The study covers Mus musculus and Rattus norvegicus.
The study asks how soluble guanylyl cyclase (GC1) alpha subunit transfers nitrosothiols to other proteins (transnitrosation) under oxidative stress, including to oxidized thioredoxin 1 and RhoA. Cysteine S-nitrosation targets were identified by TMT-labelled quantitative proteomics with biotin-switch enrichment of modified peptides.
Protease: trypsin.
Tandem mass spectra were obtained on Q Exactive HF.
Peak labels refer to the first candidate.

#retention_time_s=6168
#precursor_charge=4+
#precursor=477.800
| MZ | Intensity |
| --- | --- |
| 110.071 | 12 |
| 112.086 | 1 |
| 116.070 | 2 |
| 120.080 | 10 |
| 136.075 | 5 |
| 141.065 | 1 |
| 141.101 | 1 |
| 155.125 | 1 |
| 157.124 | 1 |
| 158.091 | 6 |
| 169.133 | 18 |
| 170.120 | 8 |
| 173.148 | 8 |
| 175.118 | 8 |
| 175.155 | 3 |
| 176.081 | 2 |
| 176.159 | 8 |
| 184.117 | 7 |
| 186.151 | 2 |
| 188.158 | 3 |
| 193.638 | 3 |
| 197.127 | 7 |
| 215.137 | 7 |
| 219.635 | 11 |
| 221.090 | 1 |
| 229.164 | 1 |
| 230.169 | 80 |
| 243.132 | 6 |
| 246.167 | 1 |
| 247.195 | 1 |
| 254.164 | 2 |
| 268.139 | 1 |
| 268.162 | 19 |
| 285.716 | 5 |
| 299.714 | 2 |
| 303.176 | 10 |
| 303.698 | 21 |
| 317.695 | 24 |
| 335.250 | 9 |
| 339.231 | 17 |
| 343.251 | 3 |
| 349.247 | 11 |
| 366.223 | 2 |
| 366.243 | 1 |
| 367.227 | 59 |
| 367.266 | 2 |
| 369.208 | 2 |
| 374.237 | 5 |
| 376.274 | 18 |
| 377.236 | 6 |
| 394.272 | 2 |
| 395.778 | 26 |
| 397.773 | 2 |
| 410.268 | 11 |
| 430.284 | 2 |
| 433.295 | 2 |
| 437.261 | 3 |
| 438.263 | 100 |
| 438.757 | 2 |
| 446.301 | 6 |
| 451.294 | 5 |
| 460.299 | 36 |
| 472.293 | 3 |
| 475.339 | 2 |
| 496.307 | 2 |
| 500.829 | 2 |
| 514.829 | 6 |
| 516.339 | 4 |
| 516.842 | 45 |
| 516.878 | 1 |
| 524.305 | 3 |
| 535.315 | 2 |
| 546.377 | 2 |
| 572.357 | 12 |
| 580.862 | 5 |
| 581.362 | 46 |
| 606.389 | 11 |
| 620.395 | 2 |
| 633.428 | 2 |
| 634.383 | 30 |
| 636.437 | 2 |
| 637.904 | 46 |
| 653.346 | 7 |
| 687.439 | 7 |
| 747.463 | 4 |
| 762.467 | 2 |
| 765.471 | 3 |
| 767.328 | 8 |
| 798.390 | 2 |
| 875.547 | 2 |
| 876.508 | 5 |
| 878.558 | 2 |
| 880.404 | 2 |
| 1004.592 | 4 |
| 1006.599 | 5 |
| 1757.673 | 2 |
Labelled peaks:
ion	m/z
y1 +K[TMT6plex]	376.27
y2^2 +K[TMT6plex]	367.27
y3^2 +G	395.78
y4^2 +E	460.30
y5^2 +L	516.84
y6^2 +E	581.36
y7^2 +L	637.90
y8^2 +V	687.44
b1 +[TMT6plex]-H	367.23
b1^2	184.12
b2 +A	438.26
b2^2	219.64
b3 +P	535.32
b3^2	268.16
b4 +V	634.38
b4^2	317.70
b5 +L	747.46
b5^2	374.24
b6 +E	876.51
b6^2	438.76
y4-H2O^2	451.29
y6-H2O^2	572.36
a1	339.23
a2	410.27
a4	606.39
internal-PV-CO	169.13
internal-PV	197.13
internal-LE-CO	215.14
internal-LE	243.13
H immonium	110.07
intact tag	230.17
Proposed sequence: [TMT6plex]-HAPVLELEGK[TMT6plex]K[TMT6plex], almost certain, 99%
PTMs: a TMT 6/10/11-plex tag on the N-terminus, a TMT 6/10/11-plex tag on K10 and a TMT 6/10/11-plex tag on K11
Matched intensity: 74%
Cleavages seen: 10 of 10
Species: Rattus norvegicus
Measured neutral mass: 1907.171 Da
Order taken from the database: none